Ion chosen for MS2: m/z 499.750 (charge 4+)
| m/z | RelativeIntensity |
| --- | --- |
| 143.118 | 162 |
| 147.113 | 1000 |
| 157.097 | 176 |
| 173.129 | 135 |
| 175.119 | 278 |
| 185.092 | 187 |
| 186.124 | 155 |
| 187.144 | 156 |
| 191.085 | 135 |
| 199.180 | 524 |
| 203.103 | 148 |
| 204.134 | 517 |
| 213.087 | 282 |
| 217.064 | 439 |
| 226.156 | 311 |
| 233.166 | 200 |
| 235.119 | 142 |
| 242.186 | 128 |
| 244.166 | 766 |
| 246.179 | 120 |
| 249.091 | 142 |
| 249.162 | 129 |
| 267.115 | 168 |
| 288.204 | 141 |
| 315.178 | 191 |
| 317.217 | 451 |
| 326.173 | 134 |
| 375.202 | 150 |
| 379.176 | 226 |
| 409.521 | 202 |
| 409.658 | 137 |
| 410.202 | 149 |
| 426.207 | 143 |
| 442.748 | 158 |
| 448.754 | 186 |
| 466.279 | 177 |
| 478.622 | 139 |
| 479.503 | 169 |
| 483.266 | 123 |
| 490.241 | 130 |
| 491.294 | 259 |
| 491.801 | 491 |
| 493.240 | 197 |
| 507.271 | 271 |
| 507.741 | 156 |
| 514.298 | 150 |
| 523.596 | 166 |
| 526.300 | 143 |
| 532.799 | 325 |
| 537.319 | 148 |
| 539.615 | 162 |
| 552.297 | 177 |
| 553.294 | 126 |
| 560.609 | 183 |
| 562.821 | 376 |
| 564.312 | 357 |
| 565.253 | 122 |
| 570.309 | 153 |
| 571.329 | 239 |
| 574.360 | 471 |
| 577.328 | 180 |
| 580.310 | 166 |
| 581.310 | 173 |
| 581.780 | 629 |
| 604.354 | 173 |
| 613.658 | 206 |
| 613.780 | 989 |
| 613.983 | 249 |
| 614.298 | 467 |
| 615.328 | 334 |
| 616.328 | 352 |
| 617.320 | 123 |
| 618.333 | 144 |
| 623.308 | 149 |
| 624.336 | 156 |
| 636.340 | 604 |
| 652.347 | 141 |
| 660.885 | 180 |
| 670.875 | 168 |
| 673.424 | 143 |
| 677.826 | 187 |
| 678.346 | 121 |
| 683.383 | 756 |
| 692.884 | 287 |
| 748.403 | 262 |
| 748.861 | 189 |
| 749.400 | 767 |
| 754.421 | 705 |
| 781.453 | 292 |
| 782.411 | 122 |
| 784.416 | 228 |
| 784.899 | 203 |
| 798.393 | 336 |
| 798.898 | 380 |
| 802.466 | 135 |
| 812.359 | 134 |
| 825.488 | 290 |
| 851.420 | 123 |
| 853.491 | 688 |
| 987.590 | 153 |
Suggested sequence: QGLETLKPDYSEQKGM(+15.99)R
Conf.: 90%
Could also be: none close
PTMs: oxidation on M16
Elemental formula: C84H138N24O30S
Calculated monoisotopic mass: 1994.9731 Da
Matched intensity: 18%
Cleavages seen: 10 of 16
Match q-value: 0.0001
From protein: FMR1-interacting protein NUFIP2 (Nufip2, Q5F2E7)
Order not fixed by the main ion series: G2-E4, T5-L6, S11-Q13, G15-M16
Peak annotations: {"y1": 175.12, "y3": 379.18, "y4": 507.27, "y7++": 426.21, "y8++": 507.74, "y9++": 565.25, "y10++": 613.78, "y10+++": 409.52, "y11++": 677.83, "y13++": 784.90, "y13+++": 523.60, "y16+++": 623.31, "y3-CH4SO": 315.18, "y4-NH3": 490.24, "y5-CH4SO": 571.33, "y10-CH4SO++": 581.78, "b4-H2O": 410.20, "b6-H2O": 624.34}
Probably co-isolated: LLM(+15.99)HGKEVGSIIGK, charge 3, m/z 499.95; its peaks: y1 147.11, y2 204.13, y3 317.22, y6 574.36, y7 673.42, y8 802.47, y10 987.59

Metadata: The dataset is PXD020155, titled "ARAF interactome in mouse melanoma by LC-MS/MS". The sample was taken from Mus musculus. The proteins had been digested by trypsin. Spectra were acquired by HCD fragmentation; the instrument was Q Exactive HF-X.